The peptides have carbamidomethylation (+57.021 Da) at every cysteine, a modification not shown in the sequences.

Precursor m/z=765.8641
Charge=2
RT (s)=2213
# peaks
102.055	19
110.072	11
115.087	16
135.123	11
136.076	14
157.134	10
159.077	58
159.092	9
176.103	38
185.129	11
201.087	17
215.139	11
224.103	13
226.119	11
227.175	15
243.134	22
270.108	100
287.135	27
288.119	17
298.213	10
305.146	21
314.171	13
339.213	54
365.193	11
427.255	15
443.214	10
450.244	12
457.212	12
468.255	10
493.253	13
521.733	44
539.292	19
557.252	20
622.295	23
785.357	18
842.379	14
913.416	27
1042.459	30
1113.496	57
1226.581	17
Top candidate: IGGHGAEYGAEALER(cit), 90%
Molecular formula: C65H99N19O24
Calculated mass: 1529.7110 Da
Intensity explained: 66%
Bond coverage: 10 of 14
Neutral mass: 1529.714 Da
Annotation: immonium E 102.055, immonium H 110.072, immonium Y 136.076, internal-AL-CO 157.134, y1-NH3 159.077, y1 176.103, internal-AL 185.129, internal-AE 201.087, internal-LE-CO 215.139, internal-LE 243.134, y2-H2O 287.135, y2-NH3 288.119, y2 305.146, internal-EAL 314.171, b4 365.193, internal-EALE 443.214, b10 2+ 457.212, b6 493.253, b11 2+ 521.733, b12 2+ 557.252, b7 622.295, b8 785.357, b9 842.379, b10 913.416, b11 1042.459, b12 1113.496, b13 1226.581

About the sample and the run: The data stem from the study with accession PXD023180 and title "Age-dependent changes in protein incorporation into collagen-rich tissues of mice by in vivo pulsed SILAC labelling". The origin of the sample is Mus musculus. The sample: treatment: pulsed SILAC heavy lysine diet. The digest was prepared with trypsin. Method used for fragmentation: HCD.